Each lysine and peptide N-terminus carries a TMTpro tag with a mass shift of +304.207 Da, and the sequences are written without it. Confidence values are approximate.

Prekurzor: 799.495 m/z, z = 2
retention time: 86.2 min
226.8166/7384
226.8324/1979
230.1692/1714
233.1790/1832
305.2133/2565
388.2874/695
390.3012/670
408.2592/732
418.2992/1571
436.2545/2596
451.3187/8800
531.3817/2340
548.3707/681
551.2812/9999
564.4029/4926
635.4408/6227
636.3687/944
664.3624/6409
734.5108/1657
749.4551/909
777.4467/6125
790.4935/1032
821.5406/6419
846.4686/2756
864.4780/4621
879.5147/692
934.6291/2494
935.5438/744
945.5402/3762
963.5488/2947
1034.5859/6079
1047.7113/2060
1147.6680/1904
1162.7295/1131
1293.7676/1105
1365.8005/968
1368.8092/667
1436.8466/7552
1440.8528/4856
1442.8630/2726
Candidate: MDIISVALK 99%
Mods: only the fixed ones; Theoretical neutral mass: 1596.9770 Da; Stretches of unproven order: none
Fragment ions: 305.21 -> intact tag; 408.26 -> a1; 436.25 -> b1; 451.32 -> y1; 551.28 -> b2; 564.40 -> y2; 635.44 -> y3; 636.37 -> a3; 664.36 -> b3; 734.51 -> y4; 749.46 -> a4; 777.45 -> b4; 790.49 -> prec-H2O 2+; 821.54 -> y5; 846.47 -> b5-H2O; 864.48 -> b5; 934.63 -> y6; 945.54 -> b6-H2O; 963.55 -> b6; 1034.59 -> b7; 1047.71 -> y7; 1147.67 -> b8; 1162.73 -> y8

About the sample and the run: Peptides were generated by digestion with trypsin. MS instrument: Orbitrap Fusion Lumos.